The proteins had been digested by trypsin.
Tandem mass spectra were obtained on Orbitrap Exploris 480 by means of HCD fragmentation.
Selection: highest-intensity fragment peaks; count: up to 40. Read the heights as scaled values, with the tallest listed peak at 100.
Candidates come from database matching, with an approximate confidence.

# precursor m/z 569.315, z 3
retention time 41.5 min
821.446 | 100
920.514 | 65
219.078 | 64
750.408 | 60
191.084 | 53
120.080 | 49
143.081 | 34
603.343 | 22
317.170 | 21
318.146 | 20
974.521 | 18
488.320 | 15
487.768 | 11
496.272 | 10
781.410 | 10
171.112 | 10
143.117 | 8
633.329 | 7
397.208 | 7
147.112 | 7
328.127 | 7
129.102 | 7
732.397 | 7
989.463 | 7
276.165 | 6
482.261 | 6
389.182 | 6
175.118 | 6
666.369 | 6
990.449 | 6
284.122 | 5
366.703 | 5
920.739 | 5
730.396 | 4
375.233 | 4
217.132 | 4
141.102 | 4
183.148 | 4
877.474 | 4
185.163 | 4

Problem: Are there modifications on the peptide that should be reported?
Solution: Nope.

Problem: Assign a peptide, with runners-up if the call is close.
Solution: PADIVHVPFNDLAAVK, 0.99

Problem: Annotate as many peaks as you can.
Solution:
mz,ion
120.080,Imm-F
129.102,y1-H2O
141.102,a2
147.112,y1
284.122,b3
317.170,b6++
366.703,b7++
397.208,b4
487.768,y9++
496.272,b5
633.329,b6
730.396,y7
732.397,b7
877.474,y8
974.521,y9

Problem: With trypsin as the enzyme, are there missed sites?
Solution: Zero.

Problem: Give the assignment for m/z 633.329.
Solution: m/z 633.329 represents b6, namely the first 6 residues (PADIVH), charge 1+.

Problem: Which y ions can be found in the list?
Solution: y1, y7, y8 and y9.

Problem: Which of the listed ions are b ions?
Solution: b3, b4, b5, b6 and b7.